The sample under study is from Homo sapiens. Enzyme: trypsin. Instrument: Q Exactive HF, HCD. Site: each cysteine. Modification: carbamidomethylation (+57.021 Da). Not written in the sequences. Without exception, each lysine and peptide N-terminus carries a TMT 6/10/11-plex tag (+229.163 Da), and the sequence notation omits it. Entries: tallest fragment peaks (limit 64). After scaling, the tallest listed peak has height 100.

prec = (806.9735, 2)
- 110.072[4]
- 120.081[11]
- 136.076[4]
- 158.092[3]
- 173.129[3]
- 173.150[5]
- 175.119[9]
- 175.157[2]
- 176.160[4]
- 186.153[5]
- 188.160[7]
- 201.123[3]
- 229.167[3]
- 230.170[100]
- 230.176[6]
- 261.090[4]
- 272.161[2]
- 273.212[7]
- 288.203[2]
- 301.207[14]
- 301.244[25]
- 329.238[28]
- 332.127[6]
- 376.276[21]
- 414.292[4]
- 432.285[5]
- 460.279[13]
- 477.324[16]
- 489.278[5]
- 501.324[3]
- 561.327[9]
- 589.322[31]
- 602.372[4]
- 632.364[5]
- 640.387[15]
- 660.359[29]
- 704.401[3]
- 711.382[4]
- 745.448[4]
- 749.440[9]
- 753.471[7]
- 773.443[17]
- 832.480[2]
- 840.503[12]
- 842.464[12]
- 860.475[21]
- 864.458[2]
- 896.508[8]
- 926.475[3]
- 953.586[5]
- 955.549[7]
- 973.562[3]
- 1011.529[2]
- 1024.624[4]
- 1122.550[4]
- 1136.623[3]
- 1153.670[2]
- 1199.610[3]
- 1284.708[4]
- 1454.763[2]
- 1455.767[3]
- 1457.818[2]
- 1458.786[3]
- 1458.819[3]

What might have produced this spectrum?
VMEALSLYTK - 0.99

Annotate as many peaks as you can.
cleaved tag at 230.170 | b3+ at 589.322 | b4+ at 660.359 | b1+ at 329.238 | a1+ at 301.244 | b6+ at 860.475 | y1+ at 376.276 | b5+ at 773.443 | y2+ at 477.324 | y3+ at 640.387 | b2+ at 460.279 | b6-H2O+ at 842.464 | y5+ at 840.503 | a3+ at 561.327 | b7-H2O+ at 955.549 | y4+ at 753.471 | int(MEA) at 332.127 | a4+ at 632.364 | y6+ at 953.586 | a2+ at 432.285 | y7+ at 1024.624 | imm Y at 136.076 | y9+ at 1284.708 | a5+ at 745.448 | int(ME) at 261.090 | b8+ at 1136.623 | b7+ at 973.562 | int(LS) at 201.123 | int(LS-CO) at 173.129 | a6+ at 832.480 | y8+ at 1153.670 | int(ALS) at 272.161

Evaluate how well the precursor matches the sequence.
Error in ppm: +0.8 (calculated m/z 806.9729).

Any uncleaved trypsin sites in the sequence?
No missed cleavages.